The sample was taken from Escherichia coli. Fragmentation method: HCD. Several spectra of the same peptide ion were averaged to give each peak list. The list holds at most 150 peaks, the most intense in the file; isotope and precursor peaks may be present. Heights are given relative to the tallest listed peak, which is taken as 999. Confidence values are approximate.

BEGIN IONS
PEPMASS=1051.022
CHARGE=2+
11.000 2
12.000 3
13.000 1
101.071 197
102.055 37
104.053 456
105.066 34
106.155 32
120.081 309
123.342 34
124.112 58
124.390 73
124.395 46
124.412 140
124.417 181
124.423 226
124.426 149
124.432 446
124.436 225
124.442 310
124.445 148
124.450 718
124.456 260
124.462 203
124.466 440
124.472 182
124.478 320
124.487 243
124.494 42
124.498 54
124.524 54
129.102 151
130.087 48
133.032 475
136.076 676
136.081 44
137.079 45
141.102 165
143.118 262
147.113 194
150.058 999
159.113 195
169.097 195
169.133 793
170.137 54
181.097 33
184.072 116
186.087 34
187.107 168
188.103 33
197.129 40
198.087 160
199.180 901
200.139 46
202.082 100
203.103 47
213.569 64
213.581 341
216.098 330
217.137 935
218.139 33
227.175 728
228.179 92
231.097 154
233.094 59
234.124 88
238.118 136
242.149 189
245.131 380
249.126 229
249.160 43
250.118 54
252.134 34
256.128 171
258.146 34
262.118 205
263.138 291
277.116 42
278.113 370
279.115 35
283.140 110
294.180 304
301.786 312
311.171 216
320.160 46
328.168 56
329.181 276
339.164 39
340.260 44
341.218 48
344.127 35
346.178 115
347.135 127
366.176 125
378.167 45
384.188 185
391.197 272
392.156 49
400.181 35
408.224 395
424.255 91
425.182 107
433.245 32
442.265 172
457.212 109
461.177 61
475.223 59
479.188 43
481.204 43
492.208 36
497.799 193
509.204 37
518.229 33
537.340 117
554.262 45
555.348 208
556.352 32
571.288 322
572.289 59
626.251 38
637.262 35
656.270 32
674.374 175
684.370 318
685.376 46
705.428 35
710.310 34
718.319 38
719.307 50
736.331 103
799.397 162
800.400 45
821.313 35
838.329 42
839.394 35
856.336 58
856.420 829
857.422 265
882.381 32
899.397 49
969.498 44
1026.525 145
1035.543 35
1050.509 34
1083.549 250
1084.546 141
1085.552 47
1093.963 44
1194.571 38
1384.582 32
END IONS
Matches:
  ILINTPAS[Phospho]QGGIGDLYNFK (prob. 80%)
  ILINT[Phospho]PASQGGIGDLYNFK (prob. 20%)
Protein: Bifunctional aldehyde-alcohol dehydrogenase AdhE (adhE, P0A9Q7)
Organism: Escherichia coli
What each peak is for the leading candidate: 199.180 [a2] | 856.420 [y7] | 227.175 [b2] | 136.076 [immonium Y] | 408.224 [y3] | 571.288 [y4] | 684.370 [y5] | 120.081 [immonium F] | 294.180 [y2] | 329.181 [int(INT)] | 391.197 [y3-NH3] | 857.422 [y7 isotope] | 1083.549 [y10] | 311.171 [int(INT-H2O)] | 555.348 [b5] | 101.071 [immonium Q] | 147.113 [y1] | 384.188 [int(NTPA)] | 442.265 [int(LINT)] | 799.397 [y6] | 129.102 [y1-H2O] | 1026.525 [y9] | 1084.546 [y10 isotope] | 537.340 [b5-H2O] | 425.182 [int(YNF)] | 228.179 [b2 isotope] | 572.289 [y4 isotope] | 341.218 [int(LIN)] | 130.087 [y1-NH3] | 1085.552 [y10 2nd isotope] | 685.376 [y5 isotope] | 800.400 [y6 isotope] | 554.262 [y4-NH3] | 137.079 [immonium Y isotope] | 340.260 [b3] | 969.498 [y8] | 1194.571 [y11-NH3] | 839.394 [y7-NH3] | 705.428 [b7-H2O] | 556.352 [b5 isotope]